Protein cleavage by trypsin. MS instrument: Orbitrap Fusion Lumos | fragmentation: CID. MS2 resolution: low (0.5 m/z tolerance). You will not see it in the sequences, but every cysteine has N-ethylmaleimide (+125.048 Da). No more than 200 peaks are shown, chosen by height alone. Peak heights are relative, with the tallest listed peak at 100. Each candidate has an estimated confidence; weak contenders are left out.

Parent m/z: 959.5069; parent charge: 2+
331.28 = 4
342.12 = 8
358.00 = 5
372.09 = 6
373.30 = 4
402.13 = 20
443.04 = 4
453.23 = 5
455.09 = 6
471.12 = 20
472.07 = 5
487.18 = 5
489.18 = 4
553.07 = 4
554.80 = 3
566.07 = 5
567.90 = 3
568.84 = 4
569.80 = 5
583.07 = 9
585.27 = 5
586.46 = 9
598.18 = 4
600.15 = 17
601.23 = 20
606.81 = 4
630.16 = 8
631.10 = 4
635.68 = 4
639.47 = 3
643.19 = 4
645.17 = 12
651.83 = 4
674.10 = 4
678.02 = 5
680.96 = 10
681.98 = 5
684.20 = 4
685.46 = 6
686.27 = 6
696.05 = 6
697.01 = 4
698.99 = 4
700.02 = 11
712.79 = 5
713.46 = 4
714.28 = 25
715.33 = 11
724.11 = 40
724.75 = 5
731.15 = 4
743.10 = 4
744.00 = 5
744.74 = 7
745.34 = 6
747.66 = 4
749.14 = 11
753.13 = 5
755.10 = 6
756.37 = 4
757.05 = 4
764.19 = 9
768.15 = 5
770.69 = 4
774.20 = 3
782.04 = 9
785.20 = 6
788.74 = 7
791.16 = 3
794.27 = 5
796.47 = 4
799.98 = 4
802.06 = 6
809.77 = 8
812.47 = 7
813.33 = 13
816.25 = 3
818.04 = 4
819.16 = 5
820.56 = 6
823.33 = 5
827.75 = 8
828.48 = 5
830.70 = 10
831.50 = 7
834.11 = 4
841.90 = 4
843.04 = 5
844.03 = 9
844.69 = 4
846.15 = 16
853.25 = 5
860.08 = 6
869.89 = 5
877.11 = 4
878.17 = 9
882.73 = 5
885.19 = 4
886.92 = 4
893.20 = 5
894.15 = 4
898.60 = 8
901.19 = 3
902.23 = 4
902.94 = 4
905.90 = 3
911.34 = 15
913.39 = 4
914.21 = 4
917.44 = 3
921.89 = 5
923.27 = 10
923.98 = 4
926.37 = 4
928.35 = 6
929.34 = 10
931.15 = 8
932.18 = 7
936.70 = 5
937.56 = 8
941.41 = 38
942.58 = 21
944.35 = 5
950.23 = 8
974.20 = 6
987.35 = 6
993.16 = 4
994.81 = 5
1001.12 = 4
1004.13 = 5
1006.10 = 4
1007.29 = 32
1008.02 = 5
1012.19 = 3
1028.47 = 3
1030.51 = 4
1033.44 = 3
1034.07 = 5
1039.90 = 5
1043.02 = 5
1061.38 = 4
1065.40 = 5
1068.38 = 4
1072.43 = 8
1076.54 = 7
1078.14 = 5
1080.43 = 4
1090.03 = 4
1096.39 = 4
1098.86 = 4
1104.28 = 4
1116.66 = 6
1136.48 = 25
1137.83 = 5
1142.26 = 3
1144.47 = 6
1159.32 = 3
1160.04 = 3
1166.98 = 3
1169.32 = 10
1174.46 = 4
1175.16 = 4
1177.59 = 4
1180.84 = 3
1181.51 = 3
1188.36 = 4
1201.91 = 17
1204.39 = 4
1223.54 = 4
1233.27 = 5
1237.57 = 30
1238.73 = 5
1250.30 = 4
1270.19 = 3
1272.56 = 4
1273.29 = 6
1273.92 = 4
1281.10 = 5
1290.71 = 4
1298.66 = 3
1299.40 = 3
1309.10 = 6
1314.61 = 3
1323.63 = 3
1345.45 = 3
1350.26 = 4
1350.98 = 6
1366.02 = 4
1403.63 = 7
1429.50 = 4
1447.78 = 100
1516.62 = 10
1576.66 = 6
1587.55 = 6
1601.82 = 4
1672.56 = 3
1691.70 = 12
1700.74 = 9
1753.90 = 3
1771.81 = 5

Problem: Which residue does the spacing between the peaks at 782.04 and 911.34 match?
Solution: The difference is 129.30, which corresponds to glutamate (E), residue mass 129.04.

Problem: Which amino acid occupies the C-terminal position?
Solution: Lysine [K].

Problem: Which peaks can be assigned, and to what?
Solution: 402.13 y4, 586.46 y6 +AI, 749.14 y7 +Y, 878.17 y8 +E, 1007.29 y9 +E, 1136.48 y10 +E, 1237.57 y11 +T, 1447.78 y13 +PL, 724.11 y13++, 1576.66 y14 +E, 1691.70 y15 +D, 846.15 y15++, 342.12 b3 +ILD, 471.12 b4 +E, 680.96 b6 +PL, 782.04 b7 +T, 911.34 b8 +E, 1169.32 b10 +EE, 1403.63 b12 +YA, 1516.62 b13 +I, 1587.55 b14 +A, 1700.74 b15 +I, 1771.81 b16 +A, 764.19 b7-H2O, 472.07 b4 M+1, 681.98 b6 M+1, 1238.73 y11 M+1

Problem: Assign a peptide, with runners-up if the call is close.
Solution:
* ILDEPLTEEEYAIAIAK [99%]